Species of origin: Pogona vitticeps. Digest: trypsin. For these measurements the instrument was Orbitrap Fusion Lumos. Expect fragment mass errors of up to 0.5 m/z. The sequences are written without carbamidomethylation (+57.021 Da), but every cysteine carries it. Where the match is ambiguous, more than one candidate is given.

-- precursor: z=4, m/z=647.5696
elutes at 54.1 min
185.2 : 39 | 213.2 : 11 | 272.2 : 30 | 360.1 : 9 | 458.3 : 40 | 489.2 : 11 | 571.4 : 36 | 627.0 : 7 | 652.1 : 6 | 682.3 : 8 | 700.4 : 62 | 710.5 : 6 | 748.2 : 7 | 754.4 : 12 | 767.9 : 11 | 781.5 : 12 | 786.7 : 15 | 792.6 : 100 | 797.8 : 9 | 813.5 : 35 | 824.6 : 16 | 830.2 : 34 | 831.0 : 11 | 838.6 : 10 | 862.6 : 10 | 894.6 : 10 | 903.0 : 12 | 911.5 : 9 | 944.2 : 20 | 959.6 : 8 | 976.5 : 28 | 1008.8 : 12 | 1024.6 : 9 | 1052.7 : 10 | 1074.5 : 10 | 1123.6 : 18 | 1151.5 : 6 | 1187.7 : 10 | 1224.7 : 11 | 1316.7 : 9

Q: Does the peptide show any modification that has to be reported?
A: No modification to report.

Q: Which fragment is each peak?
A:
272.2	y2 +PR
458.3	y4 +GE
571.4	y5 +I
700.4	y6 +E
813.5	y7 +I
976.5	y8 +Y
1123.6	y9 +F
1224.7	y10 +T
862.6	y14^2
944.2	y15^2 +Y
1008.8	y16^2 +E
754.4	y18^3 +DE
792.6	y19^3 +D
830.2	y20^3 +I
213.2	b2 +VI
748.2	y18-H2O^3
185.2	a2
489.2	b12^3 or y8^2
682.3	b11^2 or y6-H2O

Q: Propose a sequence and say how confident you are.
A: VIDDEEYEKNKTFYIEIGEPR (near certain, 99%)

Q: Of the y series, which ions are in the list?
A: y2, y4, y5, y6, y7, y8, y9, y10, y14, y15, y16, y18, y19 and y20.

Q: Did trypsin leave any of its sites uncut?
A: 2 left uncut: after K9 and K11.